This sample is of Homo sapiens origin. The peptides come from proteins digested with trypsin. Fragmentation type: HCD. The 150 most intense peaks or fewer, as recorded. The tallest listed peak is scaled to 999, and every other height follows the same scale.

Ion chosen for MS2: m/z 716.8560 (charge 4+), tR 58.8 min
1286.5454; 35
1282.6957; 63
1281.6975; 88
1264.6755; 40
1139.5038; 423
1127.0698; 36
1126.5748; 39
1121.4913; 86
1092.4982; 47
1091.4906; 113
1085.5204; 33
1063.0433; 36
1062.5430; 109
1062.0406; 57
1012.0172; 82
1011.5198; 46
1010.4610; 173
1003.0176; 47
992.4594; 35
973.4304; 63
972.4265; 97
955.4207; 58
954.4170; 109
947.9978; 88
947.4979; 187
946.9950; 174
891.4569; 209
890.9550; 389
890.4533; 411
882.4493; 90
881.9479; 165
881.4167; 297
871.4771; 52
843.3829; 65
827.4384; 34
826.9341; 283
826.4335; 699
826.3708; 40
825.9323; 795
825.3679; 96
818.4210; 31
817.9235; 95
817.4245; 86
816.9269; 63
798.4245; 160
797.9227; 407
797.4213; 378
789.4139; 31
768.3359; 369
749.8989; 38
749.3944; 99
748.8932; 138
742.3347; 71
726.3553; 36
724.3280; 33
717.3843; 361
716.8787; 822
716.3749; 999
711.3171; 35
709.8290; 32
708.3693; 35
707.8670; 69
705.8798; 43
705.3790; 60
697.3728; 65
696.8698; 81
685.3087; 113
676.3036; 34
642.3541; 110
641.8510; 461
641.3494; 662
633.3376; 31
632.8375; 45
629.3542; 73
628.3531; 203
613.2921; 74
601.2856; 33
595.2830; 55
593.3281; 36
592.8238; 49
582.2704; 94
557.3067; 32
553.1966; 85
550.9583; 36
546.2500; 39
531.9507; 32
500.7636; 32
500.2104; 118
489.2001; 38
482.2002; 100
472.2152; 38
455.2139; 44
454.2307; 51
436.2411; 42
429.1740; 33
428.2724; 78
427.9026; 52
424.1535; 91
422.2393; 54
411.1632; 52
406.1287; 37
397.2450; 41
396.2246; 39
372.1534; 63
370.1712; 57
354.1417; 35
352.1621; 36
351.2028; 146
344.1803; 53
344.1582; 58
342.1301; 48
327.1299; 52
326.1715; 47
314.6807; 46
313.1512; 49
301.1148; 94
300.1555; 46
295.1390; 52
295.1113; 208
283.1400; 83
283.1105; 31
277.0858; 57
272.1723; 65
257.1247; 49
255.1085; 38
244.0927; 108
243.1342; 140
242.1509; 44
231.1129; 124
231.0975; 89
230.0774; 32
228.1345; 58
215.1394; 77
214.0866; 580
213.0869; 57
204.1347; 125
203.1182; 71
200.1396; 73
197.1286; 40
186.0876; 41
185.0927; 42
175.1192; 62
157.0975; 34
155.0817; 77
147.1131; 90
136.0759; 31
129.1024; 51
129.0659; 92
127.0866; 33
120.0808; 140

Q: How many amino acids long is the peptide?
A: Number of residues: 28.

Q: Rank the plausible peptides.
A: AGDGAGALETELEGPSQPALEKDAERPR - almost certain

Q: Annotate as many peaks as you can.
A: 175.1192 y1, 272.1723 y2, 428.2724 y3, 628.3531 y5, 314.6807 y5^2+, 871.4771 y7, 436.2411 y7^2+, 500.7636 y8^2+, 592.8238 y10^2+, 1281.6975 y11, 641.3494 y11^2+, 427.9026 y11^3+, 705.3790 y12^2+, 748.8932 y13^2+, 797.4213 y14^2+, 531.9507 y14^3+, 825.9323 y15^2+, 550.9583 y15^3+, 890.4533 y16^2+, 946.9950 y17^2+, 1011.5198 y18^2+, 1062.0406 y19^2+, 129.0659 b2, 244.0927 b3, 301.1148 b4, 372.1534 b5, 429.1740 b6, 500.2104 b7, 613.2921 b8, 742.3347 b9, 843.3829 b10, 972.4265 b11, 1085.5204 b12, 726.3553 y6-17, 1264.6755 y11-17, 632.8375 y11-17^2+, 696.8698 y12-17^2+, 816.9269 y15-18^2+, 817.4245 y15-17^2+, 881.9479 y16-17^2+, 354.1417 b5-18, 411.1632 b6-18, 482.2002 b7-18, 595.2830 b8-18, 724.3280 b9-18, 825.3679 b10-18, 954.4170 b11-18, 344.1582 a5, 472.2152 a7, 127.0866 int. GP-28, 155.0817 int. GP, 157.0975 int. PS-28, 185.0927 int. PS, 186.0876 int. GAG, 213.0869 int. ET-18, 215.1394 int. LE-28, 230.0774 int. GDG, 231.0975 int. ET, 242.1509 int. GAL, 243.1342 int. LE, 257.1247 int. GAGA, 295.1390 int. PSQ-18, 300.1555 int. LEG, 313.1512 int. PSQ, 326.1715 int. LET-18, 344.1803 int. LET, 370.1712 int. GPSQ, 593.3281 y10^2+ iso1, 629.3542 y5 iso1, 633.3376 y11-17^2+ iso1, 641.8510 y11^2+ iso1, 642.3541 y11^2+ iso2, 697.3728 y12-17^2+ iso1, 705.8798 y12^2+ iso1, 749.3944 y13^2+ iso1, 749.8989 y13^2+ iso2, 797.9227 y14^2+ iso1, 798.4245 y14^2+ iso2, 817.9235 y15-17^2+ iso1, 818.4210 y15-17^2+ iso2, 826.3708 b10-18 iso1, 826.4335 y15^2+ iso1, 826.9341 y15^2+ iso2, 827.4384 y15^2+ iso3, 882.4493 y16-17^2+ iso1, 890.9550 y16^2+ iso1, 891.4569 y16^2+ iso2, 947.4979 y17^2+ iso1, 947.9978 y17^2+ iso2, 955.4207 b11-18 iso1, 973.4304 b11 iso1, 1012.0172 y18^2+ iso1, 1062.5430 y19^2+ iso1, 1063.0433 y19^2+ iso2, 1282.6957 y11 iso1

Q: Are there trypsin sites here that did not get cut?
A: 1 missed, following K22.